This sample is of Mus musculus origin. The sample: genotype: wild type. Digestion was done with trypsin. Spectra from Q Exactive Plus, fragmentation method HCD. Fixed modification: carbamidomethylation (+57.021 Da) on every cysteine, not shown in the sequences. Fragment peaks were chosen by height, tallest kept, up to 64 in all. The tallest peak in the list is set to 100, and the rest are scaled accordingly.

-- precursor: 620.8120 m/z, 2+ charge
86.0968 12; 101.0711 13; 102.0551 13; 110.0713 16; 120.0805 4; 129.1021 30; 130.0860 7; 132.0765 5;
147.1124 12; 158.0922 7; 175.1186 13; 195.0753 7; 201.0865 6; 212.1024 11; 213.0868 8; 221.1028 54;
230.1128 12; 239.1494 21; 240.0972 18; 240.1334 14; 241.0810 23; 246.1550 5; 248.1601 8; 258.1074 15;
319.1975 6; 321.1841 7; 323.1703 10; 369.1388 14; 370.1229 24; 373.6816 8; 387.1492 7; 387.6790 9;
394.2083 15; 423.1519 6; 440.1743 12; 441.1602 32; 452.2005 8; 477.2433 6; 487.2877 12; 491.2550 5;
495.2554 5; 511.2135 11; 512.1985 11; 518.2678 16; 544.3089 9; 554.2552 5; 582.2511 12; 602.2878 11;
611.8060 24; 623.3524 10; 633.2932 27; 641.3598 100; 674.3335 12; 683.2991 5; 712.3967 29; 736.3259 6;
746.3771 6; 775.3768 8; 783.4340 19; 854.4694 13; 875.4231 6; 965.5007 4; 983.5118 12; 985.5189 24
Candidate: QEQ[+0.9840]AAAPGPAATK
Confidence in the match: almost certain, 99%
Competing matches: -
Molecular formula: C52H85N15O20; Calculated mass: 1239.6095 Da; Error: -0.1 ppm; Intensity explained: 64%; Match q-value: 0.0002; Organism: Mus musculus; Neutral mass: 1239.609 Da; Order not fixed by the main ion series: Q1-E2, P9-A10
Peak annotations:
  101.0711 a1
  102.0551 immonium E
  129.1021 y1-H2O
  130.0860 y1-NH3
  147.1124 y1
  201.0865 int Q[+0.9840]A
  230.1128 a2
  240.0972 b2-H2O
  240.1334 int AAP
  241.0810 b2-NH3
  248.1601 y2
  258.1074 b2
  319.1975 y3
  321.1841 y7++
  323.1703 int APGP
  369.1388 b3-H2O
  370.1229 b3-NH3
  387.1492 b3
  394.2083 int PGPAA
  440.1743 b4-H2O
  441.1602 b4-NH3
  487.2877 y5
  495.2554 int PGPAAT
  511.2135 b5-H2O
  512.1985 b5-NH3
  544.3089 y6
  582.2511 b6-H2O
  611.8060 precursor-H2O++
  623.3524 y7-H2O
  641.3598 y7
  712.3967 y8
  736.3259 b8-H2O
  783.4340 y9
  854.4694 y10
  965.5007 y11-H2O
  983.5118 y11